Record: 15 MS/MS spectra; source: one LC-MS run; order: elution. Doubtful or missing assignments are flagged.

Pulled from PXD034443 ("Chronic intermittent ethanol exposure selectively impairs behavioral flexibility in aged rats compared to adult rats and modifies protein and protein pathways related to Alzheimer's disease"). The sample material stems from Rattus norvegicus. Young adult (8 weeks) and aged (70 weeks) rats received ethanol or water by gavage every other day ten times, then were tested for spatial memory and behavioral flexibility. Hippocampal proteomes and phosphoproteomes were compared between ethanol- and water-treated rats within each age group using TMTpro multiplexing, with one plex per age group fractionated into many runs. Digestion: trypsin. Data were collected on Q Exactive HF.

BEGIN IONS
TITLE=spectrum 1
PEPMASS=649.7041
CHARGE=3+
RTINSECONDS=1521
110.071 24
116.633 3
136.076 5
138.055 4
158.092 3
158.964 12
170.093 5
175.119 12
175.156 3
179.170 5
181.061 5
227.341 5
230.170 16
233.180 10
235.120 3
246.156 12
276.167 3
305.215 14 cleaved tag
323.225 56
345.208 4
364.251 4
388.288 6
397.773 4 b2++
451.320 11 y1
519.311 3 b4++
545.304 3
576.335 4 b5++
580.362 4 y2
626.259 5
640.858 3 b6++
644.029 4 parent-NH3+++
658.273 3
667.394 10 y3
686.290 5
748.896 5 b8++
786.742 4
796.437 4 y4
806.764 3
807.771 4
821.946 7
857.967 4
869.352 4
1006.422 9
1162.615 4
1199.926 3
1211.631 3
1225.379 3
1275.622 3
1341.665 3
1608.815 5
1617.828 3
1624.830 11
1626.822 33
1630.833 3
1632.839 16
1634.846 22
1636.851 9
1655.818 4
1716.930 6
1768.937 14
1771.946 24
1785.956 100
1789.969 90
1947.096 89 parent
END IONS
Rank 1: [TMTpro]-GK[TMTpro]NENESEK[TMTpro]
Confidence: fairly confident, 90%
Alternative assignments: none
Modified residues: a TMTpro tag on the N-terminus, a TMTpro tag on K2 and a TMTpro tag on K9; Molecular formula: C64[13C]21H142N16[15N]6O28; Theoretical neutral mass: 1946.0891 Da; Error: +0.7 ppm; Matched intensity: 20%; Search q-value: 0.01; Residues whose order the peaks leave open: G1-K2, N3-E4

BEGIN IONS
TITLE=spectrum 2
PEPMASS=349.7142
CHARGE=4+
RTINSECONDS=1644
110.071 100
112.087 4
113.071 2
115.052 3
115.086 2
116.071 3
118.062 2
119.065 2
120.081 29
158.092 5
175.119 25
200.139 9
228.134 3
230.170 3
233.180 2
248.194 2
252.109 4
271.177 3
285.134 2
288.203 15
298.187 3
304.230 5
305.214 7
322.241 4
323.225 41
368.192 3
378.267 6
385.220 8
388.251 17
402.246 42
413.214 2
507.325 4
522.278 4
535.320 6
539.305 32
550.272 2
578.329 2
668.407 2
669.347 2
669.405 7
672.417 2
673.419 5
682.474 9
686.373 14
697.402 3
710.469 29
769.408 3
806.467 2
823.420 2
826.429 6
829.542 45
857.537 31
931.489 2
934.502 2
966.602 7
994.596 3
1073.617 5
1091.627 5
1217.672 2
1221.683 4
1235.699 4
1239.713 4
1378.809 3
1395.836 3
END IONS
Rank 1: unknown

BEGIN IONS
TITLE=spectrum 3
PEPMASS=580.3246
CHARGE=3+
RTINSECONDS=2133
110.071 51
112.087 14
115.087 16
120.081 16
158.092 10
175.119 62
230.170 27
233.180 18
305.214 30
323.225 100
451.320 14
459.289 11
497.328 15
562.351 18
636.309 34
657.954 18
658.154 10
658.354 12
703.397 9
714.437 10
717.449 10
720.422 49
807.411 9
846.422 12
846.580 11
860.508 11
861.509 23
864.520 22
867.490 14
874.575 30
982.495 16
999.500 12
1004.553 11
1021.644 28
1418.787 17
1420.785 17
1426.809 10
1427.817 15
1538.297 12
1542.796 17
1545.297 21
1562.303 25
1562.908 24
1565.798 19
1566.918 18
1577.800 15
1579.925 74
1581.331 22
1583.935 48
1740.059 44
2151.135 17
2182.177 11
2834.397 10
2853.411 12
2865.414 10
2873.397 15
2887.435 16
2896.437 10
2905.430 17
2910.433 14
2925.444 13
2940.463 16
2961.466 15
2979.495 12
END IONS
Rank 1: no confident match

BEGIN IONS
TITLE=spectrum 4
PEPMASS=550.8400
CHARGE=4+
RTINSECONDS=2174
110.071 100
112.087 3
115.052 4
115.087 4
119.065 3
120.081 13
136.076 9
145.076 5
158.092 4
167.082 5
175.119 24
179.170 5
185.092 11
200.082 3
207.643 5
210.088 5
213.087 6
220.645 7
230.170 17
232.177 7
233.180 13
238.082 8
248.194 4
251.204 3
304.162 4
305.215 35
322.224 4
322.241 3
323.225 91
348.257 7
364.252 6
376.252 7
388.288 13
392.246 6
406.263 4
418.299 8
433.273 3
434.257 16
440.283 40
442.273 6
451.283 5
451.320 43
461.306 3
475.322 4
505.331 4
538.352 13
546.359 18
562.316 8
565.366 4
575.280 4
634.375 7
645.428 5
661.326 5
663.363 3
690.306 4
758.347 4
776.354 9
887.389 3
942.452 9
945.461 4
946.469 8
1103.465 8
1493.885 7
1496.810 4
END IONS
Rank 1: no peptide assigned

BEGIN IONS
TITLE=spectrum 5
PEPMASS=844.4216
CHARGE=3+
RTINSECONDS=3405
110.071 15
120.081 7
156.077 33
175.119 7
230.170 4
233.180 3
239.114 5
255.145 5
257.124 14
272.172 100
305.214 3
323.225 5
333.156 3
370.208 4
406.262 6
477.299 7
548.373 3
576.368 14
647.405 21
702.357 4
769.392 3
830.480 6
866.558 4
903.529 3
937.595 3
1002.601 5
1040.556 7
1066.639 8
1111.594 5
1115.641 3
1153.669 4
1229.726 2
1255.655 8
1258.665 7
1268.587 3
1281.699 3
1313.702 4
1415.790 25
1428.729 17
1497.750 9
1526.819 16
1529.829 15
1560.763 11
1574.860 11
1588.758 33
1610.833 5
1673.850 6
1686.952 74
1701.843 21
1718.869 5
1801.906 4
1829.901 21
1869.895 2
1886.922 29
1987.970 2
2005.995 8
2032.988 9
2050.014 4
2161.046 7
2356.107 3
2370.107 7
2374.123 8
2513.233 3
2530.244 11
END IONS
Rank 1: no peptide assigned

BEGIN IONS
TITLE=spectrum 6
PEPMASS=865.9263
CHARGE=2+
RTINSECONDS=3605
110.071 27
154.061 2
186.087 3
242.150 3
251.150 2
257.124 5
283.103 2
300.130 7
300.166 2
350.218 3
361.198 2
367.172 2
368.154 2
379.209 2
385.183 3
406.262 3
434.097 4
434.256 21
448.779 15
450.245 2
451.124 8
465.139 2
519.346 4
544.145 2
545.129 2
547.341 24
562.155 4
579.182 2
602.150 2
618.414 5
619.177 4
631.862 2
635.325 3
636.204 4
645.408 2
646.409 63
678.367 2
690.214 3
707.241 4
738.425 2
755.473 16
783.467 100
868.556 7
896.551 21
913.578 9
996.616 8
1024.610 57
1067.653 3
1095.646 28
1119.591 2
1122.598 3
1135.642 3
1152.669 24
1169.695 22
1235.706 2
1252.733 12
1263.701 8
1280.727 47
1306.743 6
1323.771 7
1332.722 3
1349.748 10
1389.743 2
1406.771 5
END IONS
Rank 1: no peptide assigned

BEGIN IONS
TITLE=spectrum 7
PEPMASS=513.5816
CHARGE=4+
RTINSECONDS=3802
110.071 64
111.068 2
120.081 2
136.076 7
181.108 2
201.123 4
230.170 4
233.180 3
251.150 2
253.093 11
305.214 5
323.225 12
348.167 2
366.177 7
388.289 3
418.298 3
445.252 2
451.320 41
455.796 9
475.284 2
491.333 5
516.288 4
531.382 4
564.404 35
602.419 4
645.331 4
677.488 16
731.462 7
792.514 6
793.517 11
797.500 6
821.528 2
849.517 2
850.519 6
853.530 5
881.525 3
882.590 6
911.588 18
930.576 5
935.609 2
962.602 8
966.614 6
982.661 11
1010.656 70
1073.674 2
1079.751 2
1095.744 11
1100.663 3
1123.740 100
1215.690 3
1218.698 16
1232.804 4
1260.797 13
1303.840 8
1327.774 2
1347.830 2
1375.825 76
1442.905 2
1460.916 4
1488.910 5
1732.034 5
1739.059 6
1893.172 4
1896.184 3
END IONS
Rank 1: no peptide assigned

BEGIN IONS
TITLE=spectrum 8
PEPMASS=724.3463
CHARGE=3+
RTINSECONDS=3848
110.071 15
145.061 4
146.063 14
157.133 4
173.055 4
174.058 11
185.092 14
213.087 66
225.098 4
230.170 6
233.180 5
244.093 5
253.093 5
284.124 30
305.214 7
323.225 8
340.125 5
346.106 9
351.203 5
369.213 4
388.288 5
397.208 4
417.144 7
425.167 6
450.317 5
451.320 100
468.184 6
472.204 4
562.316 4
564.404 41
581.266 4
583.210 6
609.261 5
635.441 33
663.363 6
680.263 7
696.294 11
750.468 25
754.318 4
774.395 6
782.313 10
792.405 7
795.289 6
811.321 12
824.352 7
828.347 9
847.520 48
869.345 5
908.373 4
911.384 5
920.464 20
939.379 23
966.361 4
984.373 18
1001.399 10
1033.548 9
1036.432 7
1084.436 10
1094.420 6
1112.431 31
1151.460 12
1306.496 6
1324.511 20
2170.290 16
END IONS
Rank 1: not identified

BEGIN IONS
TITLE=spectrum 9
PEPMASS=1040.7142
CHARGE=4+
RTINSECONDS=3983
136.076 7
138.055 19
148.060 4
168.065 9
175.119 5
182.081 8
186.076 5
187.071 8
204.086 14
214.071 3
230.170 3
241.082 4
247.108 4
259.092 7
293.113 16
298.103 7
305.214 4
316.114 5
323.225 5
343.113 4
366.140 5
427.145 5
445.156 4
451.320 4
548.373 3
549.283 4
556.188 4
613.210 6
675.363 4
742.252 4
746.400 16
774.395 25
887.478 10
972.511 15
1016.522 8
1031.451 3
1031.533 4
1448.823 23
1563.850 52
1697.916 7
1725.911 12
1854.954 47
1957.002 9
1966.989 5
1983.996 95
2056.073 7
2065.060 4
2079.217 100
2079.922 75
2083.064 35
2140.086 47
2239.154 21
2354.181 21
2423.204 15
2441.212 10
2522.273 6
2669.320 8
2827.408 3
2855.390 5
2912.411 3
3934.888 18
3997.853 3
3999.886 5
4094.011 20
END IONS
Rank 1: no reliable match

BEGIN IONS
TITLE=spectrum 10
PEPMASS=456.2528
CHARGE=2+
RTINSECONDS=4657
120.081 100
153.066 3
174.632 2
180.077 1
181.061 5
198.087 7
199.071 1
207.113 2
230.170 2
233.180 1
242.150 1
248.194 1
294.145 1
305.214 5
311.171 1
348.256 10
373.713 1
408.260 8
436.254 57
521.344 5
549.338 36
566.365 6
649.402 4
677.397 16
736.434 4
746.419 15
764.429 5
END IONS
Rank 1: no peptide assigned

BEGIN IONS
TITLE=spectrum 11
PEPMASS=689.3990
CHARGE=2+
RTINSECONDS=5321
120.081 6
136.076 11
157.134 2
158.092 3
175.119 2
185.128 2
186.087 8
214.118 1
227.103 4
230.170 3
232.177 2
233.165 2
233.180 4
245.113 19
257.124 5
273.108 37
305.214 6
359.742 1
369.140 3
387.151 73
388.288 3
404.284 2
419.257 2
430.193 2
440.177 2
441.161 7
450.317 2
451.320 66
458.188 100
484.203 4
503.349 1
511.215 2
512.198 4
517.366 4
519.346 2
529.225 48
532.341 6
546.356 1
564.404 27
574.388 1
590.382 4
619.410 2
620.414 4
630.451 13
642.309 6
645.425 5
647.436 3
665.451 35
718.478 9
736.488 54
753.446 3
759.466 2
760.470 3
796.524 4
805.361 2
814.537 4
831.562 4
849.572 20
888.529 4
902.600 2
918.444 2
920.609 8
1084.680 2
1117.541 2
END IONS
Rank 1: no reliable match

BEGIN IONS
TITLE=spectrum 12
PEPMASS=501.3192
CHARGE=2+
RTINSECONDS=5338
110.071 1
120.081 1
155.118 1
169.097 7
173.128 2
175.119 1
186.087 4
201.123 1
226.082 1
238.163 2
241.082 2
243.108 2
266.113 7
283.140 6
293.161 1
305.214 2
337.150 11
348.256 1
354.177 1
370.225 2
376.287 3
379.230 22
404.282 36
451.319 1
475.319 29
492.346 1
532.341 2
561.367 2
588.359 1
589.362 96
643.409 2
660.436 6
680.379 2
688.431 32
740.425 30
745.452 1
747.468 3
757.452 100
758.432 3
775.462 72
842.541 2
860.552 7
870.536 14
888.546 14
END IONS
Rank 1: none found

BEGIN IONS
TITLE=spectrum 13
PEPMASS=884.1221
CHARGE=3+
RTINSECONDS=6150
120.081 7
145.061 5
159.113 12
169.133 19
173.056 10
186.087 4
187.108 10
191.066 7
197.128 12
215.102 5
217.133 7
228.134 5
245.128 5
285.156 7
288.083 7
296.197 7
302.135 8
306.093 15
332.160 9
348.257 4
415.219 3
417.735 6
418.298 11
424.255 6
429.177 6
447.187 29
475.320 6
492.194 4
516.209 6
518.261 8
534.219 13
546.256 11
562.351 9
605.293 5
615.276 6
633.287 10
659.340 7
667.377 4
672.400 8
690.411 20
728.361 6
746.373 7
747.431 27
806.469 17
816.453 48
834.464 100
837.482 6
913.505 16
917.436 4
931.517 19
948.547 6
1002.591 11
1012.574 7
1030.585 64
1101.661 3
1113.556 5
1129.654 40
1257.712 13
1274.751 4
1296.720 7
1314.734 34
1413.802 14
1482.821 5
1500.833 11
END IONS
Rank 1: unidentified

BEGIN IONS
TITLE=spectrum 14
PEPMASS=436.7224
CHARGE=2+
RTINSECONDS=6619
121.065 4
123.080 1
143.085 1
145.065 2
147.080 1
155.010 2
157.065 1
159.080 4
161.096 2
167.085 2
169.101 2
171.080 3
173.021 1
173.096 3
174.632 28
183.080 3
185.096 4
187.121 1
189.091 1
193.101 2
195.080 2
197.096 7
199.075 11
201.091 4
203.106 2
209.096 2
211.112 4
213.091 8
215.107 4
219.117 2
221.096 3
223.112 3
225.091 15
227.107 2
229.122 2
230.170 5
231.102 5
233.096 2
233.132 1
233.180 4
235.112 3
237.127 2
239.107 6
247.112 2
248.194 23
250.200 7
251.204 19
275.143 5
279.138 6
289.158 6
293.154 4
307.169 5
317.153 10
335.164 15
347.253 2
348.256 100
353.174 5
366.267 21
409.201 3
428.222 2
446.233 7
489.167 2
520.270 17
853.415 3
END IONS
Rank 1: no reliable match

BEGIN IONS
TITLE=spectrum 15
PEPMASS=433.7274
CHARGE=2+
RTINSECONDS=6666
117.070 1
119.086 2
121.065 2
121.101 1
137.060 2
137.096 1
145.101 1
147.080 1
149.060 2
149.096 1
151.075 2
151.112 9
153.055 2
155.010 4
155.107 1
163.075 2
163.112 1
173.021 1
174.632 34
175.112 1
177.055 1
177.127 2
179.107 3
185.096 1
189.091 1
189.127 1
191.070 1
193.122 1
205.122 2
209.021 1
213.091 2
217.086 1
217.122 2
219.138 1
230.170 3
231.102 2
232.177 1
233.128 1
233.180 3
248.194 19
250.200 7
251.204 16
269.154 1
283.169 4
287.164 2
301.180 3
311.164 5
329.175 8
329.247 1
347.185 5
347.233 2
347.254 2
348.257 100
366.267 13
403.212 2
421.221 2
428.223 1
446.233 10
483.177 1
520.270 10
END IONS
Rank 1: unknown